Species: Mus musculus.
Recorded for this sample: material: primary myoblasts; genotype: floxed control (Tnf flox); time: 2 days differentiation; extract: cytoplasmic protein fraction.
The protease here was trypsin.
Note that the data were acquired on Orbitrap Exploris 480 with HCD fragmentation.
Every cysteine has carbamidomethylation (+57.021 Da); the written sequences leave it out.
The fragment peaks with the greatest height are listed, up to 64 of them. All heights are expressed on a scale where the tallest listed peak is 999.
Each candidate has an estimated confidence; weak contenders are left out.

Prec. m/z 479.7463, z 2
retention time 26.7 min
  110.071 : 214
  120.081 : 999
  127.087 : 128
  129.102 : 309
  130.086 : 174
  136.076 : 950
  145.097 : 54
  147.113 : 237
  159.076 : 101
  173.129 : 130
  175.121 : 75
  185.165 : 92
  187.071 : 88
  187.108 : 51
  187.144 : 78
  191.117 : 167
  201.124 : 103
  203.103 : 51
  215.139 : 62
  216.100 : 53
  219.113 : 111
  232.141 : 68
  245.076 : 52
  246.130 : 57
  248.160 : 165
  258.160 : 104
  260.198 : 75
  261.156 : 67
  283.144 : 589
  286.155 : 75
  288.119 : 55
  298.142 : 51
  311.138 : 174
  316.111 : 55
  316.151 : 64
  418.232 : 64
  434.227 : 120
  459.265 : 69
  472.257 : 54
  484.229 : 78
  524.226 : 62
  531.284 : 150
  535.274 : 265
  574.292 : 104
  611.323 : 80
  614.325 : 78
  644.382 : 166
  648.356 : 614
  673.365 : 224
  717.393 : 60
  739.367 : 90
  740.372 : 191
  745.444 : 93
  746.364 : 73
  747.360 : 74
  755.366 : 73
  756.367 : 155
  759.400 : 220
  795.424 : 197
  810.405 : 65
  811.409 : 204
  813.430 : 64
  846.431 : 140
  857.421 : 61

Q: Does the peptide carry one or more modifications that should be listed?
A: Modifications to report: none.

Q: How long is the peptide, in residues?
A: It has 8 residues.

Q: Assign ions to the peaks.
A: y1 = 147.113, y2 = 248.160, y4 = 434.227, y5 = 535.274, y6 = 648.356, y7 = 795.424, b2 = 311.138, y1-18 = 129.102, y1-17 = 130.086, a2 = 283.144, int(TG) = 159.076, int(GE) = 187.071, int(IT-28) = 187.144, int(IT) = 215.139, int(TGE) = 288.119, imm. F = 120.081, imm. Y = 136.076

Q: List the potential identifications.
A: YFITGETK (prob. 0.99)

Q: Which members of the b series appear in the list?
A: b2.

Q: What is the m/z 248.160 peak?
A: mz=248.160; ion=y2; description=the last 2 residues (TK), charge 1+

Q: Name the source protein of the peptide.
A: Heat shock protein HSP 90-alpha (Hsp90aa1, P07901), residues 493 to 500.

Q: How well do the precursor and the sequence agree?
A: The expected m/z is 479.7477, making the error -2.8 ppm.